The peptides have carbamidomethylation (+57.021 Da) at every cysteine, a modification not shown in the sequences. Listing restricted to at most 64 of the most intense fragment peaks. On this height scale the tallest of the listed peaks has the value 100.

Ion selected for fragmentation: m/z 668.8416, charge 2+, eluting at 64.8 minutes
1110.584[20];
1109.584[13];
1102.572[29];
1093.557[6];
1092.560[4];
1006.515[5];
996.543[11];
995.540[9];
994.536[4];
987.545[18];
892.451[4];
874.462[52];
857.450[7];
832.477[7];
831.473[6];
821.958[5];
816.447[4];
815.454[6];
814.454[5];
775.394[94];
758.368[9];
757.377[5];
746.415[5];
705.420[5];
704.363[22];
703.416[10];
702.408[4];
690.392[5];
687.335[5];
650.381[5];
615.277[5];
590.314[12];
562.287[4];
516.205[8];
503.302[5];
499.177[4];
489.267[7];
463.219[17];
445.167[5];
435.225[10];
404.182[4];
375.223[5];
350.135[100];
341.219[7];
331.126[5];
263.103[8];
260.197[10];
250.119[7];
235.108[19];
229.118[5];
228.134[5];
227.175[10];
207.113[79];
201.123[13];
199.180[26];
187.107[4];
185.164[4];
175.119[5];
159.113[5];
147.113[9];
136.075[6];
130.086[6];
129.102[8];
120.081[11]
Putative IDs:
1. SFDLVANTNDIK | 0.99
Modified residues: none
Molecular formula: C58H93N15O21
Calculated mass: 1335.6670 Da
Matched intensity: 69%
Backbone bonds with an ion: 10 of 11
From protein: DUF220 domain-containing protein (KIW84_043673, A0A9D4XIY8)
Residues: 306-317
Protein's organism: Pisum sativum
Order not shown by the fragments: S1-F2
Identified fragments:
350.135 b3
775.394 y7
207.113 a2
874.462 y8
1102.572 y10
704.363 y6
235.108 b2
987.545 y9
463.219 b4
201.123 DL-28 internal
590.314 y5
120.081 immonium F
435.225 a4
260.197 y2
147.113 y1
758.368 y7-17
129.102 y1-18
263.103 FD internal
489.267 y4
130.086 y1-17
229.118 DL internal
757.377 y7-18
445.167 NTND internal
687.335 y6-17
375.223 y3
331.126 TND internal
562.287 b5

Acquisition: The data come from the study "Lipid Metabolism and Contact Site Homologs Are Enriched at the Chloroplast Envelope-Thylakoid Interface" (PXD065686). Organism(s): Lathyrus oleraceus. Recorded for this sample: material: chloroplast membrane fraction; extract: sucrose gradient membrane fraction, in-gel tryptic digest. Enzyme: trypsin. Spectra were acquired on Orbitrap Eclipse.